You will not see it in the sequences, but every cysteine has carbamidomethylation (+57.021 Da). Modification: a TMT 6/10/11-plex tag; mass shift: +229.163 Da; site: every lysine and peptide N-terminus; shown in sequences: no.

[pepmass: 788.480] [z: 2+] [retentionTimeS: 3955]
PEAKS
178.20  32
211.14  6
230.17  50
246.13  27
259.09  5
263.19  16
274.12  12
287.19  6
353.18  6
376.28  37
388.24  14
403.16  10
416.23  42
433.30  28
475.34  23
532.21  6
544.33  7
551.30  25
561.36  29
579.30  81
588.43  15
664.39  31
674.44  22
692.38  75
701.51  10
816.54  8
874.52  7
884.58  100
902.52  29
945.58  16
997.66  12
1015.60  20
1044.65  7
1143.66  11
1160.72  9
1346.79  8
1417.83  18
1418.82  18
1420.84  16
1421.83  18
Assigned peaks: [(376.28, "y1 +K"), (433.30, "y2 +G"), (561.36, "y3 +Q"), (674.44, "y4 +L"), (884.58, "y6 +PL"), (997.66, "y7 +L"), (1160.72, "y8 +Y"), (287.19, "b1 +G"), (416.23, "b2 +E"), (579.30, "b3 +Y"), (692.38, "b4 +L"), (902.52, "b6 +PL"), (1015.60, "b7 +L"), (1143.66, "b8 +Q"), (544.33, "y3-NH3"), (388.24, "a2"), (551.30, "a3"), (664.39, "a4"), (874.52, "a6"), (211.14, "internal LP"), (230.17, "cleaved tag")]
Best match: GEYLPLLQGK
Chance of being right: 99%
Molecular formula: C68[13C]8H124N14[15N]2O19; Calculated mass: 1574.9438 Da; Intensity explained: 70%; Bonds covered: 8 of 9; Taxon: Mus musculus; Residues the ladder does not order: P5-L6

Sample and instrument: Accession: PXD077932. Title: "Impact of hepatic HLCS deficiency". This one is from Mus musculus. Cleavage enzyme: trypsin. Peptides were fragmented with HCD and the spectra were recorded on Orbitrap Fusion Lumos.